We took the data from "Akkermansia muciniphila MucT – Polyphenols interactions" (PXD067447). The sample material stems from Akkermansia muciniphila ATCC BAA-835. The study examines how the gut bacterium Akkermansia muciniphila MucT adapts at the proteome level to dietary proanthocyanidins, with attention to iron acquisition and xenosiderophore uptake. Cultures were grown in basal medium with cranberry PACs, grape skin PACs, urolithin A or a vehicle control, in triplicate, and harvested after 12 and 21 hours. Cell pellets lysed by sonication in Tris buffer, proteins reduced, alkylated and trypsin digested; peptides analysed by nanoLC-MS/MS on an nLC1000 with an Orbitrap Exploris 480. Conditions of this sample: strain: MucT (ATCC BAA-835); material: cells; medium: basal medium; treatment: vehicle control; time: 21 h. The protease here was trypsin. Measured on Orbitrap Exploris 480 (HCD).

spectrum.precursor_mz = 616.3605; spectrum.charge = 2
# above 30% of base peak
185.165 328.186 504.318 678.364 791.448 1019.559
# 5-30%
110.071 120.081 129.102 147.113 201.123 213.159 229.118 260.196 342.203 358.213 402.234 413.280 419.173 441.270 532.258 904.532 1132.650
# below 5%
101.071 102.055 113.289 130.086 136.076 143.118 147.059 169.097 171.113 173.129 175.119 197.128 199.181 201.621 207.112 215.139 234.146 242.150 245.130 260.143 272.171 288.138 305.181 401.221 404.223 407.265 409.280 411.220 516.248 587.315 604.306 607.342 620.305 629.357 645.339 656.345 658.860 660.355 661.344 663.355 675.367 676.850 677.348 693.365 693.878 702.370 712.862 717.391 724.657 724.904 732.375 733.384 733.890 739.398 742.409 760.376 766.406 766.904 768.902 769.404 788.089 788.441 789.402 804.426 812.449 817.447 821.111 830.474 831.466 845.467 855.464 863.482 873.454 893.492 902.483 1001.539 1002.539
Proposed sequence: VIDLIC(+71.04)PFLK
Posterior probability: 90%
Alternative assignments: none
Modified residues: propionamide on C6 | Chemical formula: C59H98N12O14S | Mass error: +1.5 ppm | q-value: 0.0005 | From protein: ATP synthase subunit beta (atpD, B2UNX4) | Measured neutral mass: 1230.706 Da | Order not shown by the fragments: none
Explained peaks:
Imm-F	120.081
y1-H2O	129.102
y1-NH3	130.086
y1	147.113
a2	185.165
ID-CO internal	201.123
b2	213.159
ID internal	229.118
PF internal	245.130
IC(+71.04)-CO internal	260.143
y2	260.196
IC(+71.04) internal	288.138
b3	328.186
IDL internal	342.203
PFL internal	358.213
LIC(+71.04) internal	401.221
y3	407.265
C(+71.04)PF internal	419.173
b4	441.270
y4	504.318
DLIC(+71.04) internal	516.248
IC(+71.04)PF internal	532.258
y5	678.364
y6	791.448
y7	904.532
y8-H2O	1001.539
y8-NH3	1002.539
y8	1019.559
y9	1132.650